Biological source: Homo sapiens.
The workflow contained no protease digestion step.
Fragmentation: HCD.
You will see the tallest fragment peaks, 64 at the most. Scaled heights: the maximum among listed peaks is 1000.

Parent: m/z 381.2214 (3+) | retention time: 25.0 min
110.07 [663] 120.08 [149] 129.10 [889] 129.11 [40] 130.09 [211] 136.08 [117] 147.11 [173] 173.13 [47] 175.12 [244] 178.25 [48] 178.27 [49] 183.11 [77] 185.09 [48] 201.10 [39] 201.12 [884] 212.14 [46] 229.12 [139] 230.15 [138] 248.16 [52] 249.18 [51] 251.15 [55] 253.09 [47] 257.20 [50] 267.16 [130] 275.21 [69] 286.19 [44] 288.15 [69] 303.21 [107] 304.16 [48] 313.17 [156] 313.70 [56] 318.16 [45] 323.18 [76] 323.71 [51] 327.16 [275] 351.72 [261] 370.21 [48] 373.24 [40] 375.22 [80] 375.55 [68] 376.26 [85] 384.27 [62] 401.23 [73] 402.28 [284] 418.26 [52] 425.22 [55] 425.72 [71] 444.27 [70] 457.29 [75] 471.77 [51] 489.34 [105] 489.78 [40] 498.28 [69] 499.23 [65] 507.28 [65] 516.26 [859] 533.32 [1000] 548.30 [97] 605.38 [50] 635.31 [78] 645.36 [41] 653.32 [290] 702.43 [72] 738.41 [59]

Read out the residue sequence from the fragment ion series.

From precursor m/z 381.2214 and charge 3+, the neutral mass comes to 1140.642 Da.

y series, read from the C-terminus, starting from water plus a proton (19.018):
y1 147.11: +128.09 = K
y2 275.21: +128.10 = K
y3 376.26: +101.05 = T
y4 489.34: +113.08 = L/I
From the final y ion to the whole peptide (MH+): 652.31 = residues left unassigned

b ladder as read from the N-terminus, with a proton (1.007) as the base:
b2 288.15: +287.14 = a gap that may be M + R, or T + W (this step gives no order)
b3 401.23: +113.08 = L/I
b4 516.26: +115.03 = D
b5 653.32: +137.06 = H

Combined: [287.14]LDHLTKK. These steps give only the mass of each gap. I and L are not distinguished.

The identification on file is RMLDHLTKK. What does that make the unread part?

287.14 = RM (calculated 287.142)
Whole peptide: calculated 1140.644 Da, measured 1140.642.

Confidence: very strong
Fragment ions: 129.10 (y1-H2O), 201.12 (b3++), 516.26 (b4), 110.07 (immonium H), 653.32 (b5), 327.16 (b5++), 130.09 (y1-NH3), 147.11 (y1), 229.12 (int(LD)), 230.15 (int(TK)), 489.34 (y4), 376.26 (y3), 375.22 (precursor-H2O+++), 635.31 (b5-H2O), 401.23 (b3), 275.21 (y2), 288.15 (b2), 498.28 (b8++), 375.55 (precursor-NH3+++), 499.23 (b4-NH3), 313.70 (y5++), 251.15 (int(HL)), 425.22 (b7-H2O++), 257.20 (y2-H2O), 253.09 (int(DH)), 212.14 (int(TK-H2O)), 318.16 (b5-H2O++), 129.11 (a1), 373.24 (a3)